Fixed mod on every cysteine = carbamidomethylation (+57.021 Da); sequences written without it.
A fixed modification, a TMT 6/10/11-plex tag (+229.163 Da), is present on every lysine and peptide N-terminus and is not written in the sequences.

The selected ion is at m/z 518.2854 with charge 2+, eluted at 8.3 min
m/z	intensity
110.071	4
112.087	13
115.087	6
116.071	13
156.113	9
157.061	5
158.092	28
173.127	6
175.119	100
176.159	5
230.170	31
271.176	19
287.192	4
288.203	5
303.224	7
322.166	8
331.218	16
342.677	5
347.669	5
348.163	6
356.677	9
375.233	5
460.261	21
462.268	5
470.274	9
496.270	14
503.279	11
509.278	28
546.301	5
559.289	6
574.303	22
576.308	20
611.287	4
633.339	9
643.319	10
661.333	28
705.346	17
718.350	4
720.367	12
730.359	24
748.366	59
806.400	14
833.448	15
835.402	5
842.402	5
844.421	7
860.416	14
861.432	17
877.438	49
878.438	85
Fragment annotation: 175.119 = y1 +R, 288.203 = y2 +L, 375.233 = y3 +S, 462.268 = y4 +S, 576.308 = y5 +N, 705.346 = y6 +E, 331.218 = b1 +T, 460.261 = b2 +E, 574.303 = b3 +N, 661.333 = b4 +S, 748.366 = b5 +S, 158.092 = y1-NH3, 271.176 = y2-NH3, 643.319 = b4-H2O, 730.359 = b5-H2O, 844.421 = b6-NH3, 303.224 = a1, 633.339 = a4, 720.367 = a5, 509.278 = precursor-H2O²⁺, 112.087 = imm. R-NH3, 230.170 = intact tag
Assignment: TENSSLR (confidence 99%)
PTMs: only the fixed ones
Theoretical neutral mass: 1034.5559 Da
Error: +0.3 ppm
Explained intensity: 59%
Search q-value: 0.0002
Precursor neutral mass: 1034.556 Da
Order taken from the database: none

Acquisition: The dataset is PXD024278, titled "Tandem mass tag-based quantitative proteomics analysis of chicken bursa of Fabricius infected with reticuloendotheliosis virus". The analysed material came from Gallus gallus. Sample conditions: strain: specific-pathogen-free chicken; material: bursa of Fabricius; fraction: 5. The sample was digested using trypsin. Fragmentation was carried out by HCD, with Q Exactive Plus as the instrument.